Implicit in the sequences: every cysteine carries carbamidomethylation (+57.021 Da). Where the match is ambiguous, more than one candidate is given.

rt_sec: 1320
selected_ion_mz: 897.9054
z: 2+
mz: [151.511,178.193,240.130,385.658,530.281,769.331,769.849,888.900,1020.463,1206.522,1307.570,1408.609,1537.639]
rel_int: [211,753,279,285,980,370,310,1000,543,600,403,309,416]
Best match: EKETTGESCKDHFAR (probable)
Modifications: only the fixed ones | Formula: C73H115N23O28S | Calculated mass: 1793.8003 Da | Explained intensity: 76% | Bond coverage: 6 of 14 | Source protein: Hyccin (HYCC1, Q9BYI3) | Taxon: Homo sapiens | Precursor neutral mass: 1793.796 Da
Identified fragments:
240.130	b2-H2O
530.281	y4
769.331	y13^2+
888.900	p-H2O^2+
1020.463	y8
1206.522	y10
1307.570	y11
1408.609	y12
1537.639	y13

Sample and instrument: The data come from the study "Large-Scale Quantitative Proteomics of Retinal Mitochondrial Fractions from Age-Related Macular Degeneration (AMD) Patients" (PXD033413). The sample material stems from Homo sapiens. The sample: material: retinal pigment epithelium, organelle-enriched fraction; clinical group: no AMD (Minnesota Grading System stage 1). Proteins were proteolysed with trypsin. Measurements were performed with Orbitrap Fusion Lumos as the instrument.